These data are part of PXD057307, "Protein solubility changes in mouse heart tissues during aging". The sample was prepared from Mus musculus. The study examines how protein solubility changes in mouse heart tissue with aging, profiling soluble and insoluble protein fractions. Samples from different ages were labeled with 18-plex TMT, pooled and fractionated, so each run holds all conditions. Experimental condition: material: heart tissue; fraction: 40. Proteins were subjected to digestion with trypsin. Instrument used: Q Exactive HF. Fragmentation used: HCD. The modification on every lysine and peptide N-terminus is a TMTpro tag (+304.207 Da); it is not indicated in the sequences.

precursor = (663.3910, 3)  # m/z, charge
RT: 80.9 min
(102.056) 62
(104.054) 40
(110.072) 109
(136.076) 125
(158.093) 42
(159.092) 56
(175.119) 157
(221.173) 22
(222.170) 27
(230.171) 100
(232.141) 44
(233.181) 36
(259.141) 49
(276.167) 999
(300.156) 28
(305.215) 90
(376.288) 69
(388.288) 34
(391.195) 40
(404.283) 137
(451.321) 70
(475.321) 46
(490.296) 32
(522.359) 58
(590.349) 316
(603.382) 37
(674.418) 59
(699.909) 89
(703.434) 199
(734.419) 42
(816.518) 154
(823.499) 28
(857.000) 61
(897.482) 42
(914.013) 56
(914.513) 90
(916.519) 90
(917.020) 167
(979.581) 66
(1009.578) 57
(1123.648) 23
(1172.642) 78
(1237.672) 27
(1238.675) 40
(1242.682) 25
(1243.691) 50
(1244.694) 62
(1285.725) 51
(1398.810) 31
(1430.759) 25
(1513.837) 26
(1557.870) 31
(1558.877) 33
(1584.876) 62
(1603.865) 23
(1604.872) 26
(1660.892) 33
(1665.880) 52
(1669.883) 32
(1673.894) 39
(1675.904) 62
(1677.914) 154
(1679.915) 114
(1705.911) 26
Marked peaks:
- 136.076: Imm-Y
- 158.093: y1-NH3+
- 159.092: Imm-W
- 175.119: y1+
- 259.141: y2-NH3+
- 276.167: y2+
- 300.156: ADL internal
- 305.215: intact tag
- 376.288: a1+
- 391.195: y3+
- 404.283: b1+
- 475.321: b2+
- 590.349: b3+
- 699.909: y8++
- 703.434: b4+
- 734.419: WKD internal
- 816.518: b5+
- 823.499: y4+
- 857.000: b9++
- 897.482: YWKD internal
- 979.581: b6+
- 1009.578: y5+
- 1172.642: y6+
- 1285.725: y7+
- 1398.810: y8+
- 1513.837: y9+
- 1584.876: y10+
Shortlist:
1) VADLLYWKDTR - 0.99
Modifications: only the fixed ones
Elemental formula: C80[13C]14H148N18[15N]4O24
Monoisotopic mass: 1987.1388 Da
Precursor error: +6.2 ppm
Cleavages seen: 10 of 10
Protein match: Reticulon-2 (Rtn2, O70622)
Residues: 272-282
Organism: Mus musculus
Measured neutral mass: 1987.151 Da